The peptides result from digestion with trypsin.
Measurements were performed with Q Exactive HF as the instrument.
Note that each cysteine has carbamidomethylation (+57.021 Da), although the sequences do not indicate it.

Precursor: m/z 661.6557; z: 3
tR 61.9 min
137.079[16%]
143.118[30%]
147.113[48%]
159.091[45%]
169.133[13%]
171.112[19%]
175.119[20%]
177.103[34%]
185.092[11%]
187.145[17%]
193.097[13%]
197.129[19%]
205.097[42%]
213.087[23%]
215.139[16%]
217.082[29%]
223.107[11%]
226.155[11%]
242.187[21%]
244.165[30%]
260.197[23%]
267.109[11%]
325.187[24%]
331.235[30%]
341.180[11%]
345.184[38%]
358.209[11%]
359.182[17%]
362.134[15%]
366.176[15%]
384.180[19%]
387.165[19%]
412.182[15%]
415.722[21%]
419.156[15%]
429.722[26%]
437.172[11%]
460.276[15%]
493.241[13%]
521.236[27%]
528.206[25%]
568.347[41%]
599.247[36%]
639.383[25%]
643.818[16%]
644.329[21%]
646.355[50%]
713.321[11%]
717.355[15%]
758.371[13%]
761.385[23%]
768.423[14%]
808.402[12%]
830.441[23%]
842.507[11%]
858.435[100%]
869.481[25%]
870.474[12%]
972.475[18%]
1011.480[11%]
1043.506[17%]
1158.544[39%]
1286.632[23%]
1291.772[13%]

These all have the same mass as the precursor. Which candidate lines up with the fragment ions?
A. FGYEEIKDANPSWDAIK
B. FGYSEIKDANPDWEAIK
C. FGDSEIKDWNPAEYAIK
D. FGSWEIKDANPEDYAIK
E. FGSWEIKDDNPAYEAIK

B
For the b and y ions, the match counts are 5 for A, 16 for B, 4 for C, 4 for D and 5 for E.

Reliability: confident, 99%
Annotation: y1+ (147.113), imm W (159.091), a2+ (177.103), b2+ (205.097), y2-H2O+ (242.187), y2+ (260.197), y3+ (331.235), int(WEA) (387.165), y7++ (429.722), y4+ (460.276), int(PDWE) (528.206), int(PDWEA) (599.247), y11++ (643.818), y5+ (646.355), y6+ (761.385), y14++ (808.402), y7+ (858.435), y8+ (972.475), b9+ (1011.480), y9+ (1043.506), y10+ (1158.544), y11+ (1286.632)